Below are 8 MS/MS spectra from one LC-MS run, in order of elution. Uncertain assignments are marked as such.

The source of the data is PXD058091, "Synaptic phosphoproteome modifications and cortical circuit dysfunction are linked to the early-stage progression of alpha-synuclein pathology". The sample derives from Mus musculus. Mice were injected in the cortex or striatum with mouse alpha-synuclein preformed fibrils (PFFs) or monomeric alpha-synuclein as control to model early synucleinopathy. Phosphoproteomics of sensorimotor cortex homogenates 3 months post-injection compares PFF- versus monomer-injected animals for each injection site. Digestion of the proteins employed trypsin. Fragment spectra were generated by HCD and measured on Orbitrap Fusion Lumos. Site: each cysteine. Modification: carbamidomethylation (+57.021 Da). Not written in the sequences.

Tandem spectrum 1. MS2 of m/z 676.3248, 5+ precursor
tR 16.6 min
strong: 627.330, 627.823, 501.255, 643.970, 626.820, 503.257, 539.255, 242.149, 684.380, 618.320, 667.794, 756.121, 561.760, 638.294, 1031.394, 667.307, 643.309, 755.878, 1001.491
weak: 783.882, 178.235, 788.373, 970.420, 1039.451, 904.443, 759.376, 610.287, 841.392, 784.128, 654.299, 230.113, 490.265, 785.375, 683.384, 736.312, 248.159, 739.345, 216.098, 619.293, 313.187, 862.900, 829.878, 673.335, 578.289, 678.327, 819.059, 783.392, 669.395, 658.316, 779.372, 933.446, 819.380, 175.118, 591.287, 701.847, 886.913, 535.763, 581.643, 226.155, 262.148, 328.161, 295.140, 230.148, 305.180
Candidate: IQAQQQATKPSKEVSGPNETSS[Phospho]PGSEKPSGSR (prob. 0.75) or IQAQQQATKPSKEVS[Phospho]GPNETSSPGSEKPSGSR (prob. 0.05) or IQAQQQATKPSKEVSGPNETS[Phospho]SPGSEKPSGSR (prob. 0.05)
Too few site-determining ions to place the modification firmly.
Fragment assignments, taking the likeliest candidate: y10^2 at 501.255, y5 at 503.257, b2 at 242.149, y10 at 1001.491, y19^2 at 970.420, y9 at 904.443, b9-H2O^2 at 490.265, b3 at 313.187, y1 at 175.118, y11-H3PO4^2 at 535.763, y2 at 262.148

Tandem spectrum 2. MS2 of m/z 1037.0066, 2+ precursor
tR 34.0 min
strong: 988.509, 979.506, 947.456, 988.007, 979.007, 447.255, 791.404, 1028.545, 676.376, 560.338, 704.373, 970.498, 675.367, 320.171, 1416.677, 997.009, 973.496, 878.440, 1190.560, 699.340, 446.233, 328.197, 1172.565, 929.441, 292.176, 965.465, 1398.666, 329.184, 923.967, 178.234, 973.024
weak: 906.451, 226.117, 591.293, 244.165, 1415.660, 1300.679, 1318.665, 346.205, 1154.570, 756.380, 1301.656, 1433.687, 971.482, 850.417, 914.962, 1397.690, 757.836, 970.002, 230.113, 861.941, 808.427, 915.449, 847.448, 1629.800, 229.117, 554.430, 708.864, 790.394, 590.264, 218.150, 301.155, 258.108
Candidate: RYPSSISSS[Phospho]PQKDLTQAK (prob. 0.95)
Fragment assignments: p-H3PO4^2 M+1 at 988.509, b9-H3PO4 at 947.456, p-H3PO4^2 at 988.007, y4 at 447.255, b7 at 791.404, a6 at 676.376, y5 at 560.338, b6 at 704.373, y6 at 675.367, b2 at 320.171, b8 at 878.440, y3-H2O at 328.197, b11-H3PO4 at 1172.565, a2 at 292.176, y3-NH3 at 329.184, b5 at 591.293, b12-H3PO4 at 1300.679, y3 at 346.205, b17-H3PO4^2 at 914.962, b15-H3PO4 at 1629.800, y2 at 218.150

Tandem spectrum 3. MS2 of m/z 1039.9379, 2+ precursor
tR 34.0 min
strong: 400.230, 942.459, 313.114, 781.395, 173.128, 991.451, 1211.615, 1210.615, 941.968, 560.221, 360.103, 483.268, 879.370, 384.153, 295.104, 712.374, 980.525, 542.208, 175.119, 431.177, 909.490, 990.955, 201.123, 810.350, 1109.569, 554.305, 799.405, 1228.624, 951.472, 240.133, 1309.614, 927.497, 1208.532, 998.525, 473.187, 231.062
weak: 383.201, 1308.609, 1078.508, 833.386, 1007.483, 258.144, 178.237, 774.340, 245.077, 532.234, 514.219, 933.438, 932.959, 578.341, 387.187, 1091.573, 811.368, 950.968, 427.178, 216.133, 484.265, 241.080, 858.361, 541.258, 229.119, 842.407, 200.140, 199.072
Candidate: SIDDEIT[Phospho]EAKSGTAT[Phospho]PQR (prob. 0.80) or SIDDEITEAKS[Phospho]GTAT[Phospho]PQR (prob. 0.20)
Too few site-determining ions to place the modification firmly.
Fragment assignments, taking the likeliest candidate: y3 at 400.230, a2 at 173.128, p-H3PO4^2 M+1 at 991.451, b5 at 560.221, int(DDE) at 360.103, y4-H3PO4 at 483.268, y8-H2O at 879.370, int(IT[Phospho]) at 295.104, y7-H3PO4 at 712.374, b5-H2O at 542.208, y1 at 175.119, b4 at 431.177, p-H3PO4^2 at 990.955, b2 at 201.123, y7 at 810.350, y5-H3PO4 at 554.305, y8-H3PO4 at 799.405, y9-H3PO4 at 927.497, y11-NH3 at 1208.532, int(IDDE) at 473.187, int(DD) at 231.062, y3-NH3 at 383.201, y10-H2O at 1078.508, int(DE) at 245.077, int(KS) at 216.133, int(ID) at 229.119, int(AK) at 200.140

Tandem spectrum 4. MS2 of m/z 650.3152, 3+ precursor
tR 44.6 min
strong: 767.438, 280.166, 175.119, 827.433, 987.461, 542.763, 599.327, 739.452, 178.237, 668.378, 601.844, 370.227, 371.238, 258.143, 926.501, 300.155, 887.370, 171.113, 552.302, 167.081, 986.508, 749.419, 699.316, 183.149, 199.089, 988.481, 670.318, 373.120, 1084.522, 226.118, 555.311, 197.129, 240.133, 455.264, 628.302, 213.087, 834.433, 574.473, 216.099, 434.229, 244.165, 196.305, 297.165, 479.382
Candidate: LVRTES[Phospho]VPCDINNPVR (prob. 0.60) or LVRT[Phospho]ESVPCDINNPVR (prob. 0.25)
Too few site-determining ions to place the modification firmly.
Fragment assignments, taking the likeliest candidate: b7-H3PO4 at 767.438, y1 at 175.119, y7 at 827.433, y8 at 987.461, y9^2 at 542.763, y5 at 599.327, b6-H3PO4 at 668.378, y3 at 371.238, int(PCD) at 373.120, y9 at 1084.522

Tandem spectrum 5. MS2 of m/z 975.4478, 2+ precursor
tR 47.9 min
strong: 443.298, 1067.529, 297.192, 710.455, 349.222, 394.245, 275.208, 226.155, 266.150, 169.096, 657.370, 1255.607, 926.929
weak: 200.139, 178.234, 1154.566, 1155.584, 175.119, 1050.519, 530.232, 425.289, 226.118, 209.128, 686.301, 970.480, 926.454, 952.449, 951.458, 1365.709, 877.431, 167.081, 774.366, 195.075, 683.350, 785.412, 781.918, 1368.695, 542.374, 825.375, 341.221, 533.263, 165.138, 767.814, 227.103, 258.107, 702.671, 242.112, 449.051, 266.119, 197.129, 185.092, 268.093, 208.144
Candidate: S[Phospho]ASQGALTSPPVSFNNHR (prob. 0.75) or SAS[Phospho]QGALTSPPVSFNNHR (prob. 0.15)
Too few site-determining ions to place the modification firmly.
Fragment assignments, taking the likeliest candidate: y9 at 1067.529, y11 at 1255.607, y10 at 1154.566, y1 at 175.119, y9-NH3 at 1050.519, y8 at 970.480, p-H3PO4^2 at 926.454, y6 at 774.366, y12 at 1368.695

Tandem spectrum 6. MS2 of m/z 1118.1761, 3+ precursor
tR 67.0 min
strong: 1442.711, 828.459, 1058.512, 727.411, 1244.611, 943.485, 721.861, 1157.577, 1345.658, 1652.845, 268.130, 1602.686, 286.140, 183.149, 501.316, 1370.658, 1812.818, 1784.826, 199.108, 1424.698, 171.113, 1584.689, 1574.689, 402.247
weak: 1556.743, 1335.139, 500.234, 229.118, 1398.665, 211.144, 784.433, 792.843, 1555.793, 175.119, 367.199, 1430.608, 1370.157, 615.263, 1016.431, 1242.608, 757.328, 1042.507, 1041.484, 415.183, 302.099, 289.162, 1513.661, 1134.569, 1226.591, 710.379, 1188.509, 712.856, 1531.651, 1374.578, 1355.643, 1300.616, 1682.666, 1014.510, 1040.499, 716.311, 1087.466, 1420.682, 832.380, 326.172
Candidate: LDGETAS[Phospho]DSESRAETAPLPTSVDDTPEVLNR (prob. 0.85) or LDGETASDS[Phospho]ESRAETAPLPTSVDDTPEVLNR (prob. 0.05) or LDGET[Phospho]ASDSESRAETAPLPTSVDDTPEVLNR (prob. 0.05)
Too few site-determining ions to place the modification firmly.
Fragment assignments, taking the likeliest candidate: y13 at 1442.711, y7 at 828.459, y9 at 1058.512, y6 at 727.411, y11 at 1244.611, y8 at 943.485, y13^2 at 721.861, y10 at 1157.577, y12 at 1345.658, y15 at 1652.845, b3-H2O at 268.130, b16-H3PO4 at 1602.686, b3 at 286.140, int(PL-CO) at 183.149, y4 at 501.316, y26-H3PO4^2 M+1 at 1370.658, b18-H3PO4 at 1812.818, int(PT) at 199.108, y13-H2O at 1424.698, int(PT-CO) at 171.113, y3 at 402.247, int(PTSVD) at 500.234, b2 at 229.118, int(PL) at 211.144, y14 at 1555.793, y1 at 175.119, b14-H3PO4 at 1430.608, y26-H3PO4^2 at 1370.157, int(PTSVDD) at 615.263, y23^2 at 1242.608, y9-NH3 at 1041.484, b4 at 415.183, int(DGE) at 302.099, y2 at 289.162, y21^2 at 1134.569, y11-H2O at 1226.591, y6-NH3 at 710.379, y13-H2O^2 at 712.856, b15-H3PO4 at 1531.651, b16-H2O at 1682.666, y9-H2O at 1040.499, y27-H3PO4^2 at 1420.682, int(PEV) at 326.172

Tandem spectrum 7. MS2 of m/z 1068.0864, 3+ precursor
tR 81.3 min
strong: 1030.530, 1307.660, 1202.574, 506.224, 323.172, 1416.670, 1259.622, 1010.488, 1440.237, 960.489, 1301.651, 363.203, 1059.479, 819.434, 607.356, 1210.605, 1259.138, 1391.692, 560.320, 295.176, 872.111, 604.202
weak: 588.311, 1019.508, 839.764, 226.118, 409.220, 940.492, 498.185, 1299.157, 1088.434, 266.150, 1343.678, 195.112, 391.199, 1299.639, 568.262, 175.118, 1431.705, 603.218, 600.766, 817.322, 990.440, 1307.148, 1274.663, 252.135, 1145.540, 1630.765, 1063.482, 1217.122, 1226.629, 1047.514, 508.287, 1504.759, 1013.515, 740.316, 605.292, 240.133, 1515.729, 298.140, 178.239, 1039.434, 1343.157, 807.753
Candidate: [Gln->pyro-Glu]-QGVDDIEKFEDEGAGFEESS[Phospho]ETGDYEEK (prob. 0.35) or [Gln->pyro-Glu]-QGVDDIEKFEDEGAGFEESSET[Phospho]GDYEEK (prob. 0.15) or [Gln->pyro-Glu]-QGVDDIEKFEDEGAGFEES[Phospho]SETGDYEEK (prob. 0.10)
Too few site-determining ions to place the modification firmly.
Fragment assignments, taking the likeliest candidate: y10-NH3^2 at 604.202, b5 at 498.185, y4 at 568.262, b7 at 740.316, a3 at 240.133, y9-H3PO4 at 1039.434

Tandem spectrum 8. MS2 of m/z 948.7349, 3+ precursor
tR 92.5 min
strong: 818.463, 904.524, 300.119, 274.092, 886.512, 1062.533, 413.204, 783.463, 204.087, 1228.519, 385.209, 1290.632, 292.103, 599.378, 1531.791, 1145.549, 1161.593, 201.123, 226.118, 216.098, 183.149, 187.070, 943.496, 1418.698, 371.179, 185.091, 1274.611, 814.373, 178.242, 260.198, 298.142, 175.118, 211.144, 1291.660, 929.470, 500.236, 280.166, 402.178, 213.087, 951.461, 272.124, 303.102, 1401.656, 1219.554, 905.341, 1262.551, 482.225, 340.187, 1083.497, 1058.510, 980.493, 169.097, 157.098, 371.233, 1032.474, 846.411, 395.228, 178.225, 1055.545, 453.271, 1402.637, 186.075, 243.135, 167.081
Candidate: [Acetyl]-MELS[Phospho]PRS[Phospho]PPEMLESDCPSPLELK (prob. 0.90)
Fragment assignments: y7 at 783.463, b10-H3PO4 at 1228.519, y5 at 599.378, y10 at 1145.549, y8 at 943.496, y2 at 260.198, b2 at 303.102, y21-H2O^2 at 1262.551, y3-H2O at 371.233